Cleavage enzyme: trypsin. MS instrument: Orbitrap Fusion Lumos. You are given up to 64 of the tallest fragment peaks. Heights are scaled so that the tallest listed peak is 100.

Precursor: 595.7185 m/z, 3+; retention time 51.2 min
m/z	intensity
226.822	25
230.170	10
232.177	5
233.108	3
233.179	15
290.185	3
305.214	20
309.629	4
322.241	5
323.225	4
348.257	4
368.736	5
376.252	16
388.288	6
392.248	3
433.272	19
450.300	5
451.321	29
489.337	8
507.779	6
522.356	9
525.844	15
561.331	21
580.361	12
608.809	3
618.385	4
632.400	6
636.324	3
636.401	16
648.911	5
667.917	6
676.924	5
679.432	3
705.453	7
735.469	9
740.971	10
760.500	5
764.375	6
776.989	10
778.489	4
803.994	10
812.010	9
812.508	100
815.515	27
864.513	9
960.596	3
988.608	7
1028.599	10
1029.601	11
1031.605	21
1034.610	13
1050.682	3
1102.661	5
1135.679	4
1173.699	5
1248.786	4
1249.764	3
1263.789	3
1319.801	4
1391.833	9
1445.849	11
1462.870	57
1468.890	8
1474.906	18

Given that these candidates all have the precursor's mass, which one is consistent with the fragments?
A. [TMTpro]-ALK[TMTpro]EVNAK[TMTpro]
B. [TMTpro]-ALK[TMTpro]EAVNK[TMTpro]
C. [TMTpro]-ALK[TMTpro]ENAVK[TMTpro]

[TMTpro]-ALK[TMTpro]EVNAK[TMTpro] (A). Count the b and y ions that match: 14 for A, 10 for B and 11 for C.

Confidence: 99%
Peak labels: 305.21 = intact tag, 348.26 = a1, 376.25 = b1, 451.32 = y1, 489.34 = b2, 522.36 = y2, 525.84 = b4^2, 618.39 = y3-H2O, 632.40 = b6^2, 636.40 = y3, 648.91 = y6^2, 667.92 = b7^2, 705.45 = y7^2, 735.47 = y4, 864.51 = y5, 1050.68 = b4, 1263.79 = b6